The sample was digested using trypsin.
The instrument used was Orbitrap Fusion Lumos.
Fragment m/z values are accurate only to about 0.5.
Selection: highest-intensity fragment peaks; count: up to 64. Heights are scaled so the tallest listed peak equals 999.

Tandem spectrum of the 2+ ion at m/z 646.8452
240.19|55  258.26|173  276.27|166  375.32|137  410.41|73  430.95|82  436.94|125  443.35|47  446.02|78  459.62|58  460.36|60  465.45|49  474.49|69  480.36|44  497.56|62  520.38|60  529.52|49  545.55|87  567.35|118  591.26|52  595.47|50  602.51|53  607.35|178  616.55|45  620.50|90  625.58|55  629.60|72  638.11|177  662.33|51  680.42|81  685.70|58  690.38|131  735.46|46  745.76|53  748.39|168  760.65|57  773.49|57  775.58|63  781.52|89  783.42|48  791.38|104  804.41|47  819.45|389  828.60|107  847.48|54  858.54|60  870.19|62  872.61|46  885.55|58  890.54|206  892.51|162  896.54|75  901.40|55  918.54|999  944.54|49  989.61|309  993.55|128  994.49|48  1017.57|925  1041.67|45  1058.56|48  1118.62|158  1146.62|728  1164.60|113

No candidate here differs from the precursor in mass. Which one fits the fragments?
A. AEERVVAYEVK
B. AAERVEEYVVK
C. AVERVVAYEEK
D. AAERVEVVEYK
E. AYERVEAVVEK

Answer: E

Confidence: firm, 99%
What each peak is:
y(2)-H2O 258.26
y(2) 276.27
y(3) 375.32
y(8)++ 465.45
y(4) 474.49
b(4) 520.38
y(5) 545.55
precursor-H2O++ 638.11
b(6) 748.39
y(7) 773.49
b(7) 819.45
a(8) 890.54
b(8)-NH3 901.40
b(8) 918.54
a(9) 989.61
b(9) 1017.57
y(9)-NH3 1041.67
y(9) 1058.56
a(10) 1118.62
b(10) 1146.62